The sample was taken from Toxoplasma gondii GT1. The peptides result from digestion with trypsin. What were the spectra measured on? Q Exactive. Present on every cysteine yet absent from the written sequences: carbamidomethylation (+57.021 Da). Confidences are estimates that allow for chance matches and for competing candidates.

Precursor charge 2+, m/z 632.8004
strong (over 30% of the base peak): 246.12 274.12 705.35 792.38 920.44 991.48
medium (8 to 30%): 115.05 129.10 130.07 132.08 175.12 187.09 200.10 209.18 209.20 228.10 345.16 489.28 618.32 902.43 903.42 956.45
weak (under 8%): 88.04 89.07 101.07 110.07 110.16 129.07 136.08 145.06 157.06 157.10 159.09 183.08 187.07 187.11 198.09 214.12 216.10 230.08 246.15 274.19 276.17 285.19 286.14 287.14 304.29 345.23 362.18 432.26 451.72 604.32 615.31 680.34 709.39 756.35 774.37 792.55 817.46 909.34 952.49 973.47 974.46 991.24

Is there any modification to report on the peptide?
No reportable modification.

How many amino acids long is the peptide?
Residue count: 12.

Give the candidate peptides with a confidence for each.
SWAQSSEGSAVR
Reliability: 0.99

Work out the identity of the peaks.
792.38 = y8 | 991.48 = y10 | 274.12 = b2 | 246.12 = a2 | 920.44 = y9 | 705.35 = y7 | 489.28 = y5 | 175.12 = y1 | 345.16 = b3 | 903.42 = y9-NH3 | 200.10 = int(AQ) | 618.32 = y6 | 902.43 = y9-H2O | 974.46 = y10-NH3 | 973.47 = y10-H2O | 774.37 = y8-H2O | 101.07 = imm(Q) | 451.72 = y9-H2O++ | 159.09 = imm(W) | 216.10 = int(QS) | 432.26 = y4 | 287.14 = int(AQS) | 345.23 = y3 | 145.06 = int(GS) | 274.19 = y2 | 198.09 = int(QS-H2O) | 187.07 = int(EG)

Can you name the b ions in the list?
b2 and b3.

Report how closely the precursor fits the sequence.
Theoretical m/z 632.7995; mass error +1.5 ppm.